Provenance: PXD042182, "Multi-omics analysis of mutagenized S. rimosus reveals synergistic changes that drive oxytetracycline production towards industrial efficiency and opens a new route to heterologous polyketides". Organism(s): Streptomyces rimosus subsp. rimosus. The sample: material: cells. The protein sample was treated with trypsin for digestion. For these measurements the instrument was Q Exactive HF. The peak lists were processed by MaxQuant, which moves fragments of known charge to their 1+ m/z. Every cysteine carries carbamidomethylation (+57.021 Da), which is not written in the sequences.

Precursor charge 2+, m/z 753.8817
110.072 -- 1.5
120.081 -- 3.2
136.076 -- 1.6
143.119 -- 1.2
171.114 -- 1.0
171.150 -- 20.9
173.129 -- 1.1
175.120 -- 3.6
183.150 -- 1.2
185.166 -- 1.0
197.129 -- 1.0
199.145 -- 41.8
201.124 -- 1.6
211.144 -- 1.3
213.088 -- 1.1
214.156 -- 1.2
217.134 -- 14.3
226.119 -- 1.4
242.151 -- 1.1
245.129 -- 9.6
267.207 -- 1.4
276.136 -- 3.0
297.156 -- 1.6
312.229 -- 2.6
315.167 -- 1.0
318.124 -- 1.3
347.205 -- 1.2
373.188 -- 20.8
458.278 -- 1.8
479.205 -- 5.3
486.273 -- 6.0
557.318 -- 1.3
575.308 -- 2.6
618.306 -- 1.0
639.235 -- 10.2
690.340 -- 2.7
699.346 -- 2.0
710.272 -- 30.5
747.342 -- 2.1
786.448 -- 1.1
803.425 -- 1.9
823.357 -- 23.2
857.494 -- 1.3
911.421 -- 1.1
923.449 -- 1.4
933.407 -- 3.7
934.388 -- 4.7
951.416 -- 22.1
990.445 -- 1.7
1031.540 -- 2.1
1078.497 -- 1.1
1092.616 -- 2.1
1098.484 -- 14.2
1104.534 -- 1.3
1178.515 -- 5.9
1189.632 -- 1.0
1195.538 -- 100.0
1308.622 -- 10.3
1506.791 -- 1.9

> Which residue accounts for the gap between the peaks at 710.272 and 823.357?
A difference of 113.085 is observed; it matches leucine or isoleucine (L/I), residue mass 113.084.

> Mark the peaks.
120.081 Imm-F | 171.150 a2 | 175.120 y1 | 183.150 internal IP-28 | 199.145 b2 | 211.144 internal IP | 214.156 internal QI-28 | 217.134 internal PF-28 | 242.151 internal QI | 245.129 internal PF | 276.136 internal FQ | 312.229 b3 | 318.124 y2-17 | 373.188 internal PFQ | 479.205 y4 | 486.273 internal IPFQ | 639.235 y5 | 710.272 y6 | 823.357 y7 | 933.407 y8-18 | 934.388 y8-17 | 951.416 y8 | 1098.484 y9 | 1178.515 y10-17 | 1195.538 y10 | 1308.622 y11

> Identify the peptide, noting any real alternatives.
VVIPFQIACGSCR
Probability: 0.99

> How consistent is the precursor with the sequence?
Calc. m/z 753.8814, error +0.4 ppm.